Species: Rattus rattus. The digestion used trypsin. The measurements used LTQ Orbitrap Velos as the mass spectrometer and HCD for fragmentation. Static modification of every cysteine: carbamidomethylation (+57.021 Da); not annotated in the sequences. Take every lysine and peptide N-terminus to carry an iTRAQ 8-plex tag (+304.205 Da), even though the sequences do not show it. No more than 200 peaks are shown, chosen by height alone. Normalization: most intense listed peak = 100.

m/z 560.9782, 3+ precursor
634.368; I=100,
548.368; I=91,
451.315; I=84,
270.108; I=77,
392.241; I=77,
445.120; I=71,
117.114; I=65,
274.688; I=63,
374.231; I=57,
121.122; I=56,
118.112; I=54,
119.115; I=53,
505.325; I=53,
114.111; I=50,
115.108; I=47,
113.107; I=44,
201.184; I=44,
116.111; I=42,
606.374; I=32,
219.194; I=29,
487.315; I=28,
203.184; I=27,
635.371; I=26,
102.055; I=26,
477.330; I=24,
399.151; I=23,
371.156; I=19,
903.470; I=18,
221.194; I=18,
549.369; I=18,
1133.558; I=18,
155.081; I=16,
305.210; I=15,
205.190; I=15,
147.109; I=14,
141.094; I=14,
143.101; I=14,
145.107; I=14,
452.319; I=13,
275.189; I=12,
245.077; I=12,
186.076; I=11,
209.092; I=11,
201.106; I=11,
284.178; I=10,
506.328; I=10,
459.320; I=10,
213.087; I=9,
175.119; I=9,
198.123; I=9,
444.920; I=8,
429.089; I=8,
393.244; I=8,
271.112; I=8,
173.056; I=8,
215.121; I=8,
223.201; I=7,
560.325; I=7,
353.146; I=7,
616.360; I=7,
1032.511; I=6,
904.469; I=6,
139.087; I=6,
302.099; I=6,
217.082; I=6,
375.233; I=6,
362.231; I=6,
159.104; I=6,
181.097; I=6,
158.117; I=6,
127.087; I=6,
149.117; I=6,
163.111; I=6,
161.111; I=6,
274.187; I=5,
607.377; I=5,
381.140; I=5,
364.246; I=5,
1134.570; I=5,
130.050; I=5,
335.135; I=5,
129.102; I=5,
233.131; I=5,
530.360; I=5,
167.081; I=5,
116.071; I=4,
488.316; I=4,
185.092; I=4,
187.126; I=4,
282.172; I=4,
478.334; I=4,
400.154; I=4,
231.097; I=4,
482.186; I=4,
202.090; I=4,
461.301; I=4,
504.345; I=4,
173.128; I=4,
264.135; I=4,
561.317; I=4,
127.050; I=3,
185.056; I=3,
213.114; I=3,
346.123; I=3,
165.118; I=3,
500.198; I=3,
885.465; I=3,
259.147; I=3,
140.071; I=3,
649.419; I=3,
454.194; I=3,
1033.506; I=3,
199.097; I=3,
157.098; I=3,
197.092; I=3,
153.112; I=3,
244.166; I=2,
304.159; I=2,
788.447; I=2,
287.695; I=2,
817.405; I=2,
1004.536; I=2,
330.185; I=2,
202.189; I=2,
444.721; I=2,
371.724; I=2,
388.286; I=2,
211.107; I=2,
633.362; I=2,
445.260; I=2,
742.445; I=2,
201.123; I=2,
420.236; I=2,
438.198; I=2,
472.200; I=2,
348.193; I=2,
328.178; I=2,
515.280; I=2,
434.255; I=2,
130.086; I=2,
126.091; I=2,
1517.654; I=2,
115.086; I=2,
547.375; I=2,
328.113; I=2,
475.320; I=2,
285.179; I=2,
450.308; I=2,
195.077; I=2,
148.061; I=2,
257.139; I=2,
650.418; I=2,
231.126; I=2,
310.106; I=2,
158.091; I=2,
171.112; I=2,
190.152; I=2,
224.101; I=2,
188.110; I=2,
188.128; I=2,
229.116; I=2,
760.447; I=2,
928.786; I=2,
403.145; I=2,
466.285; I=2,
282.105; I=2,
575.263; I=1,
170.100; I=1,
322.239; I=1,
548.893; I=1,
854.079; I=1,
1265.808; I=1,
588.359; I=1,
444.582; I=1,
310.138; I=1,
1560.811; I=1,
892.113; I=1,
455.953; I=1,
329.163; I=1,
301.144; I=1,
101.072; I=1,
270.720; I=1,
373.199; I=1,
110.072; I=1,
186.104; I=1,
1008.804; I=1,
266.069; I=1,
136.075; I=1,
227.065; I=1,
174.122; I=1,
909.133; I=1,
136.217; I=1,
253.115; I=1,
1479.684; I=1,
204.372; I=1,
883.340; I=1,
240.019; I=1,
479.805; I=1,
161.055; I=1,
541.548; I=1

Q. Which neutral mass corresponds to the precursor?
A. 1679.913 Da, where the mass equals 3 times (m/z − 1.00728).

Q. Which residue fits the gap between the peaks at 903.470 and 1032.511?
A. The difference is 129.041, which corresponds to glutamate (E), residue mass 129.043.

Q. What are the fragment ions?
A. 451.315: y1 +K; 548.368: y2 +P; 274.688: y2²⁺; 649.419: y3 +T; 392.241: b1 +S; 505.325: b2 +L; 634.368: b3 +E; 788.447: b5 +PG; 903.470: b6 +D; 1032.511: b7 +E; 1133.558: b8 +T; 530.360: y2-H2O; 760.447: y4-H2O; 515.280: y7-H2O²⁺; 487.315: b2-H2O; 616.360: b3-H2O; 885.465: b6-H2O; 364.246: a1; 477.330: a2; 606.374: a3; 127.087: int PG-CO; 155.081: int PG; 173.056: int GD; 213.087: int ET-H2O; 217.082: int DE-CO; 227.065: int DE-H2O; 231.097: int ET; 245.077: int DE; 270.108: int PGD; 302.099: int GDE; 328.113: int DET-H2O; 346.123: int DET; 399.151: int EPGD; 403.145: int GDET; 500.198: int PGDET; 102.055: immonium E; 305.210: intact tag; 113.107: tag reporter; 114.111: tag reporter; 115.108: tag reporter; 116.111: tag reporter; 117.114: tag reporter; 118.112: tag reporter; 119.115: tag reporter; 121.122: tag reporter; 271.112: int PGD 13C; 275.189: y2²⁺ 13C; 393.244: b1 13C; 400.154: int EPGD 13C; 452.319: y1 13C; 478.334: a2 13C; 488.316: b2-H2O 13C; 506.328: b2 13C; 549.369: y2 13C; 607.377: a3 13C; 635.371: b3 13C; 650.418: y3 13C; 904.469: b6 13C; 1033.506: b7 13C; 1134.570: b8 13C

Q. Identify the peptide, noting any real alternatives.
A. SLEPGDETPK
Assignment confidence: near certain, 99%

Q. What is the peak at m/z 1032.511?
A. m/z 1032.511 corresponds to b7, i.e. the first 7 residues (SLEPGDE), charge 1+.